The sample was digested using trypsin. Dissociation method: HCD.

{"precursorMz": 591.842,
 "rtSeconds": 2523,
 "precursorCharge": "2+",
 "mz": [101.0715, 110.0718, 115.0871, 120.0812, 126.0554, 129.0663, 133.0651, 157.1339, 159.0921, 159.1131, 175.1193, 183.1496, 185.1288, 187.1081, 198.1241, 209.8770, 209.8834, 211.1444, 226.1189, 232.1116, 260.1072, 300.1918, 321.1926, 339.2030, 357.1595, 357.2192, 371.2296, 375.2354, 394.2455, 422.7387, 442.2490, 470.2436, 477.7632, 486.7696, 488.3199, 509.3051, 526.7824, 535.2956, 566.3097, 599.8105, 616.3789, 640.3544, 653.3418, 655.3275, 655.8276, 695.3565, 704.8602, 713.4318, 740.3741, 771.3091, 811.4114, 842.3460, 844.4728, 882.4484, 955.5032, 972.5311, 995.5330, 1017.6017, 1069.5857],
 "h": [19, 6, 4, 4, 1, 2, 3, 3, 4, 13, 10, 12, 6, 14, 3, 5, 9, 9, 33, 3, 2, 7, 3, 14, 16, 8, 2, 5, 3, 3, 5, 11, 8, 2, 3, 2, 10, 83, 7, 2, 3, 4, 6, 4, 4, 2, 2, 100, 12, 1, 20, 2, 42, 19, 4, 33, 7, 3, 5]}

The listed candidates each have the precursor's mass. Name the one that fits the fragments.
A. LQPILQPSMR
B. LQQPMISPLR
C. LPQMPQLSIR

(C)
Matching b and y ions: 6 for A, 3 for B and 16 for C.

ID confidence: 90%
Peak annotations:
713.4318 → y6
535.2956 → y9++
844.4728 → y7
972.5311 → y8
226.1189 → int. PQ
101.0715 → imm. Q
357.1595 → int. PQM
339.2030 → b3
183.1496 → a2
470.2436 → b4
175.1193 → y1
526.7824 → y9-NH3++
211.1444 → b2
357.2192 → y6++
477.7632 → y8-H2O++
375.2354 → y3
1069.5857 → y9
442.2490 → a4
955.5032 → y8-NH3
321.1926 → b3-H2O
488.3199 → y4
198.1241 → int. PQ-CO
616.3789 → y5
232.1116 → int. QM-CO
422.7387 → y7++
260.1072 → int. QM
486.7696 → y8++
695.3565 → b6